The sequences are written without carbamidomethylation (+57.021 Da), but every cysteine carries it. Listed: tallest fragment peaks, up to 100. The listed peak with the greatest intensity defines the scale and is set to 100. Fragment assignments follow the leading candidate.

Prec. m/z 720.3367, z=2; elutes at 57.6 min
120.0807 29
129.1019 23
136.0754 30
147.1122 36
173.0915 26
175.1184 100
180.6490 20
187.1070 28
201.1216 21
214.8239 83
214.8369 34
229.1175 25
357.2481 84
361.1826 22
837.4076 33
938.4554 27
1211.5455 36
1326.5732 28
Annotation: {"136.08": "imm Y", "175.12": "y1", "201.12": "a2", "229.12": "b2", "361.18": "y3", "837.41": "y7", "938.46": "y8", "1211.55": "y11", "1326.57": "y12"}
ID: IDGSETYDVVGER
Posterior probability: 99%
Also possible: -
Chemical formula: C60H94N16O25
Error: +0.9 ppm
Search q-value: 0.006
Observed mass: 1438.659 Da

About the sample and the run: The sample was digested using trypsin. Measured on Q Exactive HF.